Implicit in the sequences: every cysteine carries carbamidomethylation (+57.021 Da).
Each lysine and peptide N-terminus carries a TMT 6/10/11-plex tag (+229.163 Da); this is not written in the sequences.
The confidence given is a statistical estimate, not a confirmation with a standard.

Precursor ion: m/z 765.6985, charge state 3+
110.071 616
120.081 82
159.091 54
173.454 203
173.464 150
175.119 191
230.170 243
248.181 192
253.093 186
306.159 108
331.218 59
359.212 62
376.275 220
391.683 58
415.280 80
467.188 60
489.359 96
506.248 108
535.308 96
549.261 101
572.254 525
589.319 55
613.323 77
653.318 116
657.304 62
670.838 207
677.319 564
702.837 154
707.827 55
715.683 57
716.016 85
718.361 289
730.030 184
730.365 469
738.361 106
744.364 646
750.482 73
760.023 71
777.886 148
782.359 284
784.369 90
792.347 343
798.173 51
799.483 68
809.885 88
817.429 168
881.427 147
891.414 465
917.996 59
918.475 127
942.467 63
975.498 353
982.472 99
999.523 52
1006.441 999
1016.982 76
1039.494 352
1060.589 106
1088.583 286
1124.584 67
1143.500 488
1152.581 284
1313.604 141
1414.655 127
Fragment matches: 110.07 -> imm(H), 120.08 -> imm(F), 159.09 -> imm(W), 175.12 -> y1, 230.17 -> cleaved tag, 253.09 -> internal-HD, 306.16 -> y2, 331.22 -> a1, 359.21 -> b1, 467.19 -> internal-HDVD, 506.25 -> b2, 549.26 -> y4, 572.25 -> y9^2, 589.32 -> b3-CH4SO, 653.32 -> b3, 657.30 -> y11^2, 677.32 -> y5, 702.84 -> b10^2, 707.83 -> y12^2, 718.36 -> b4-CH4SO, 744.36 -> precursor-CH4SO^3, 760.02 -> precursor-NH3^3, 782.36 -> b4, 792.35 -> y6, 809.89 -> b12^2, 817.43 -> b5-CH4SO, 881.43 -> b5, 891.41 -> y7, 918.48 -> b6-CH4SO, 975.50 -> b7-CH4SO, 982.47 -> b6, 1006.44 -> y8, 1039.49 -> b7, 1088.58 -> b8-CH4SO, 1124.58 -> a8, 1143.50 -> y9, 1152.58 -> b8, 1313.60 -> y11, 1414.66 -> y12
Candidate peptides:
  EM(+15.99)FEVTGLHDVDQGWMR (almost certain)
Modifications: oxidation on M2 | Chemical formula: C97[13C]4H152N25[15N]O31S2 | Theoretical neutral mass: 2294.0663 Da | Intensity explained: 75% | Backbone bonds with an ion: 15 of 16 | Source protein: Chitinase domain-containing protein 1 (CHID1, Q9BWS9) | Order not fixed by the main ion series: G14-W15

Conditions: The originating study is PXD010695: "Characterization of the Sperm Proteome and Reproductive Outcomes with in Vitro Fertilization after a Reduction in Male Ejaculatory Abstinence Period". Species: Homo sapiens. The sample: material: sperm from semen; clinical group: normal. The proteins underwent trypsin digestion. The instrument was Orbitrap Fusion, and the fragmentation method was HCD.